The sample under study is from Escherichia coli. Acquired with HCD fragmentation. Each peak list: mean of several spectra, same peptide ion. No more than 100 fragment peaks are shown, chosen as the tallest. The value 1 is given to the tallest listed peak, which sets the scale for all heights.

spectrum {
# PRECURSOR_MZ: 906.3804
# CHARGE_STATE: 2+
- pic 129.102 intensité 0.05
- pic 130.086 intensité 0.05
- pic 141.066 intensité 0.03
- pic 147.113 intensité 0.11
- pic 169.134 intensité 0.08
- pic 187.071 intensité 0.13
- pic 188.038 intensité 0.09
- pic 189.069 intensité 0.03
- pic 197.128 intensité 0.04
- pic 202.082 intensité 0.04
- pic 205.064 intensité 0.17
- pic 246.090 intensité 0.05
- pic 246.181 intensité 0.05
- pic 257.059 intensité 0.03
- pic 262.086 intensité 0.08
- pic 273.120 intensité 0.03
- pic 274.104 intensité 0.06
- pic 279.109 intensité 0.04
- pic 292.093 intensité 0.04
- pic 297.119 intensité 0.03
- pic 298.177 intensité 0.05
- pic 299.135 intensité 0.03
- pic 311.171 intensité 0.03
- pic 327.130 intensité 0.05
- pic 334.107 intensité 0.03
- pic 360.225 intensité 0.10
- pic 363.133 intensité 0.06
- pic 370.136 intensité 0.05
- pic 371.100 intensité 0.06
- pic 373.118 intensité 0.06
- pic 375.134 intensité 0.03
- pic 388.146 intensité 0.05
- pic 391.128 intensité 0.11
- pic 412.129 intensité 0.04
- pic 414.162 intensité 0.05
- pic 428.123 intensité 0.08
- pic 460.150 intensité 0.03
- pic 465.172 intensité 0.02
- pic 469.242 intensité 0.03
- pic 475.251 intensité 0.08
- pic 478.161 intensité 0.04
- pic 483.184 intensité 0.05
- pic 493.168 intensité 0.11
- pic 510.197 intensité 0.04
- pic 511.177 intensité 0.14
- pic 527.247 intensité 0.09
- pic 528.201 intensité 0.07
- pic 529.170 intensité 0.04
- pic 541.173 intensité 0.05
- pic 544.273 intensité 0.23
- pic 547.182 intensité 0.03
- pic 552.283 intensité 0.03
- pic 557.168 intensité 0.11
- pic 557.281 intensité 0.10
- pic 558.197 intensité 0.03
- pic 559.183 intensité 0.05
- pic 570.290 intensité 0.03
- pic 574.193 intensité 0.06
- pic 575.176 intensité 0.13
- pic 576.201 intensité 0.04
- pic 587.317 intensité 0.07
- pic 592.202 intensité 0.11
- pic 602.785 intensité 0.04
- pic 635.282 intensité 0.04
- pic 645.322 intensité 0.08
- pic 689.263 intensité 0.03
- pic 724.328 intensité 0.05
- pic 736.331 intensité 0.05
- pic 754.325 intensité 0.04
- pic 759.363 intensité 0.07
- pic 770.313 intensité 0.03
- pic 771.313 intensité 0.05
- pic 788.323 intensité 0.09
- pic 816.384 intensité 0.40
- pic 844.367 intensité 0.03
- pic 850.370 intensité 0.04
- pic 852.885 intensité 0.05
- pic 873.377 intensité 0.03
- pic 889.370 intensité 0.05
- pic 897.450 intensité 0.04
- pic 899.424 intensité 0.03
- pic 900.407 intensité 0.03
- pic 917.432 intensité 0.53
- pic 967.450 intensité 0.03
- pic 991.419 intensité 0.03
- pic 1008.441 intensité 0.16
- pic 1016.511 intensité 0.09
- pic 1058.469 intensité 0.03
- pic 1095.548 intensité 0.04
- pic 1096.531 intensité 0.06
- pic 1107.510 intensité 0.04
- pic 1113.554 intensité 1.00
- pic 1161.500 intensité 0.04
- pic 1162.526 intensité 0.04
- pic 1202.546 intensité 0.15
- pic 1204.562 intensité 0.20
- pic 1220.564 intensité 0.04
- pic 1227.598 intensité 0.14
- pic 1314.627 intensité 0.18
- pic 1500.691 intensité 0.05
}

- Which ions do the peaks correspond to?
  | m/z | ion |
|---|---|
| 129.102 | y1-H2O |
| 130.086 | y1-NH3 |
| 147.113 | y1 |
| 205.064 | b2 |
| 246.181 | y2 |
| 262.086 | b3 |
| 273.120 | internal GNT |
| 274.104 | internal GES |
| 299.135 | internal SNP |
| 311.171 | internal NPV |
| 360.225 | y3 |
| 363.133 | a4 |
| 373.118 | b4-H2O |
| 388.146 | internal GESN |
| 391.128 | b4 |
| 460.150 | b5-H2O |
| 475.251 | y4 |
| 478.161 | b5 |
| 574.193 | b6-H2O |
| 575.176 | b6-NH3 |
| 592.202 | b6 |
| 635.282 | y5 |
| 689.263 | b7 |
| 736.331 | y6 |
| 770.313 | b8-H2O |
| 788.323 | b8 |
| 850.370 | y7 |
| 1202.546 | y11-H2O |
| 1220.564 | y11 |

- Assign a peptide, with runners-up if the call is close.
  G[Oxidation]MGESNPVT[Oxidation]GNTC[Carbamidomethyl]DNVK
Confidence: secure, 99%
Other possibilities: none close

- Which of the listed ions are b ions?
  b2, b3, b4, b5, b6, b7 and b8.

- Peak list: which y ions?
  y1, y2, y3, y4, y5, y6, y7 and y11.

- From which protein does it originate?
  Outer membrane protein A (ompA, P0A910), residues 299 to 315.

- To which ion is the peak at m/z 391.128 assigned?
  m/z: 391.128 | Ion: b4 | Description: the first 4 residues (GMGE), charge 1+